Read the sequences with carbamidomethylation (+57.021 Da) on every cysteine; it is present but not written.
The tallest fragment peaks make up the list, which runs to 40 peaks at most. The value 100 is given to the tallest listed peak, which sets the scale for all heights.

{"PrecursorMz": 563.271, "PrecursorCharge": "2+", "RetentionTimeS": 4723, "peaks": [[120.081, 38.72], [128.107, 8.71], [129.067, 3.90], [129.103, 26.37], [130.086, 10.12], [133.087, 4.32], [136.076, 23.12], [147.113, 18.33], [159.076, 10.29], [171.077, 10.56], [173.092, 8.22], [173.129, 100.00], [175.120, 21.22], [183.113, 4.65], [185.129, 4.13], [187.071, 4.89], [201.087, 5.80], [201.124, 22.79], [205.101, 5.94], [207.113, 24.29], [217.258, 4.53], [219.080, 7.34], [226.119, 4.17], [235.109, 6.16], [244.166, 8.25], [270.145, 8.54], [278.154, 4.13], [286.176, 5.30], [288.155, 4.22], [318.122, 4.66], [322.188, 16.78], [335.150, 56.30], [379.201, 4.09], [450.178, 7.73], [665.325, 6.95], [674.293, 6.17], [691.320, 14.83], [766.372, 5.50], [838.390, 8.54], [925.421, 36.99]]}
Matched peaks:
immonium F	120.08
a2	173.13
y1	175.12
b2-H2O	183.11
b2	201.12
SF-CO internal	207.11
SF internal	235.11
b3-H2O	270.15
b3	288.16
y2-NH3	318.12
y2	335.15
y3	450.18
y5-NH3	674.29
y5	691.32
y6	838.39
y7	925.42
Putative peptide: SISFQLDCR, 0.99
Modified residues: only the fixed ones
Chemical formula: C47H76N14O16S
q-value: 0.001
Observed mass: 1124.527 Da

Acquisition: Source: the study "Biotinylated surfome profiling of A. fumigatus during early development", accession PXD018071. Sample: Aspergillus fumigatus CEA10. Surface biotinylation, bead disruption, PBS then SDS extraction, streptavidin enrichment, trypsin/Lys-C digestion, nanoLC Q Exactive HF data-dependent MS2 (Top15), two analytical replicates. Sample conditions: strain: CEA10; extract: SDS buffer extract. Digestion enzyme: trypsin. Which instrument? Q Exactive HF.